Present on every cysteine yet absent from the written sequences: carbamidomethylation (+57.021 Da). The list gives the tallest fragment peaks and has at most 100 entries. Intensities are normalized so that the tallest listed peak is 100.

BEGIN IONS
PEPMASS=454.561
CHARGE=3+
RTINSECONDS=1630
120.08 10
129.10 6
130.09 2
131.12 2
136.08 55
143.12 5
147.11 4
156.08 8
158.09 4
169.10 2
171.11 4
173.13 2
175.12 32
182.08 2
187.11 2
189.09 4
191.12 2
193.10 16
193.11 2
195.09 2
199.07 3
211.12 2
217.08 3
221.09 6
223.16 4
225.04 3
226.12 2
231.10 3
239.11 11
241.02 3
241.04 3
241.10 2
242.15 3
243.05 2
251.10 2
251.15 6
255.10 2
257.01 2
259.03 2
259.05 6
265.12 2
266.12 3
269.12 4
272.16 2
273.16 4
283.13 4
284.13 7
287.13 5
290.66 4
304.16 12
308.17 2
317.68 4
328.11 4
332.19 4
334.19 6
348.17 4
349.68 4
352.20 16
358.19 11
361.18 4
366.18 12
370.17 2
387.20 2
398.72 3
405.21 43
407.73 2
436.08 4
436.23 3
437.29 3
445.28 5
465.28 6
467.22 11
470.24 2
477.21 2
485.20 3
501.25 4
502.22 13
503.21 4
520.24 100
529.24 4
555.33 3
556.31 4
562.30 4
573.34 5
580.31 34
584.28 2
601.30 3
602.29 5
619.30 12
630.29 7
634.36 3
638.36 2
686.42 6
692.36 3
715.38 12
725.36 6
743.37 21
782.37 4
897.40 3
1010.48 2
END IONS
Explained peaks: y4 at 520.24; immonium Y at 136.08; y3 at 405.21; b5 at 580.31; y1 at 175.12; b6 at 743.37; b3 at 352.20; y4-H2O at 502.22; a6 at 715.38; y5 at 619.30; y2 at 304.16; internal-HLD at 366.18; internal-THLD at 467.22; b6-H2O at 725.36; b4 at 465.28; internal-HL at 251.15; b3-H2O at 334.19; y2-NH3 at 287.13; internal-HLDY at 529.24; y4-NH3 at 503.21; b5++ at 290.66; internal-DT-CO at 189.09; b5-H2O at 562.30; y6 at 782.37; y1-NH3 at 158.09; internal-HL-CO at 223.16; a4 at 437.29; internal-DT-H2O at 199.07; internal-TE at 231.10; y7 at 897.40; internal-DT at 217.08; y8 at 1010.48; y3-H2O at 387.20
Call: LTHLDYVDTER (99%)
Mods: none; Formula: C59H92N16O21; Explained intensity: 64%; From protein: Exportin-1 (XPO1, O14980); Observed mass: 1360.661 Da; Termini: one end was not made by the enzyme

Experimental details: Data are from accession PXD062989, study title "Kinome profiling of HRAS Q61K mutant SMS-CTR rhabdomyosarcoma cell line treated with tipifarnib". Organism: Homo sapiens. Cell lysates (1 mg protein) enriched on multiplexed kinase inhibitor beads, eluted, reduced/alkylated, trypsin digested, C18 desalted; 120-min nanoLC gradient on 25 cm EASY-Spray C18, Orbitrap Exploris 480 DDA HCD. Conditions of this sample: strain: SMS-CTR; material: rhabdomyosarcoma cell line; genotype: HRAS Q61K mutant; extract: multiplexed kinase inhibitor bead enrichment. The digestion used trypsin. Precursors were fragmented using HCD.